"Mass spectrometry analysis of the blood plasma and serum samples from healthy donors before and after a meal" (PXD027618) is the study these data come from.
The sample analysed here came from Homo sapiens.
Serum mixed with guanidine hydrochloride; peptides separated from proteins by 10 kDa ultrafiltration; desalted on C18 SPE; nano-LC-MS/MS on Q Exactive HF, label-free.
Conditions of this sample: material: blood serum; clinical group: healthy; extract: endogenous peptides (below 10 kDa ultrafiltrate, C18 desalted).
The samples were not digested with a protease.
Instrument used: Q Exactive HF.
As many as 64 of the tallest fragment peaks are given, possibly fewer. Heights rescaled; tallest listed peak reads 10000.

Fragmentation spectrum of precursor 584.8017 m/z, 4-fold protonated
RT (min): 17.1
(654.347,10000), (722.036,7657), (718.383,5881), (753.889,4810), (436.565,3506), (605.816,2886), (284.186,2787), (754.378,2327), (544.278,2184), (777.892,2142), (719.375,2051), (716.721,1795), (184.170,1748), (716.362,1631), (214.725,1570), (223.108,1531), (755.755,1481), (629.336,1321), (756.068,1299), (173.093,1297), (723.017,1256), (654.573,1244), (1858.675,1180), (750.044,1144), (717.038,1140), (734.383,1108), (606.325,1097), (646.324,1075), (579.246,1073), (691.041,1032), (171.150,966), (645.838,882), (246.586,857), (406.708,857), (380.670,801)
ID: ATASRGASQAGAPQGRVPEARPNS - good
Chemical formula: C94H158N36O34
Calculated monoisotopic mass: 2335.1741 Da
Cleavages seen: 7 of 23
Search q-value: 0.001
Protein match: Gelsolin (GSN, P06396)
Species: Homo sapiens
Observed mass: 2335.178 Da
Peak labels:
y_11^2 605.816
y_12^2 654.347
y_12^3 436.565
y_14^2 718.383
y_15^2 753.889
y_22^3 722.036
b_2 173.093
b_6 544.278
b_16^2 734.383
y_12-NH3^2 645.838
b_9-H2O^2 406.708